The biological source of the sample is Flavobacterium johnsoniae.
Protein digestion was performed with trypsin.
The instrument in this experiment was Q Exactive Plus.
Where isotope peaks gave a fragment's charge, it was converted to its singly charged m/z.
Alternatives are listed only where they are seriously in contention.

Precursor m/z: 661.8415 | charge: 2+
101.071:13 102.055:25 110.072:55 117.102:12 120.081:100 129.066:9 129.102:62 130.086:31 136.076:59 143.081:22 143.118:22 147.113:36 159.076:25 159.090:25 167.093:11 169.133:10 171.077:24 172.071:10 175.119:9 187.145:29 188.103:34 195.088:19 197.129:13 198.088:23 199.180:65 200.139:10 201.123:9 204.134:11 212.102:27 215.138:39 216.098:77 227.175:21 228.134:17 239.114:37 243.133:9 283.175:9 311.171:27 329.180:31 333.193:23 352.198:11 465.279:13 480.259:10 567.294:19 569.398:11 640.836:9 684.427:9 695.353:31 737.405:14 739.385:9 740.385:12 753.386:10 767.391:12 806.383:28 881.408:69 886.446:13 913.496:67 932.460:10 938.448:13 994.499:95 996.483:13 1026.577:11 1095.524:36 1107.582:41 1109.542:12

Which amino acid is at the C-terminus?
K (lysine).

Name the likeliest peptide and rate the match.
NTLLE(+57.02)QSFWK (prob. 90%)

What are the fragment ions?
imm. Q (101.071), imm. F (120.081), y1-H2O (129.102), y1-NH3 (130.086), y1 (147.113), imm. W (159.090), int. TL-CO (187.145), a2 (188.103), int. TL-H2O (197.129), b2-H2O (198.088), int. LL-CO (199.180), int. TL (215.138), b2 (216.098), int. LL (227.175), b3-H2O (311.171), b3 (329.180), y2 (333.193), y3 (480.259), y4 (567.294), y5 (695.353), y6 (881.408), y7 (994.499), y8 (1107.582)

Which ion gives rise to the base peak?
The ion imm. F accounts for m/z 120.081: the immonium ion of phenylalanine.

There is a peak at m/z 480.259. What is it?
m/z 480.259 is y3: the last 3 residues (FWK), charge 1+.

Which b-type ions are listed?
b2 and b3.

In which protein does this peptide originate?
Uncharacterized protein (BKM63_19670, A0A1J7C3A5), residues 23 to 32.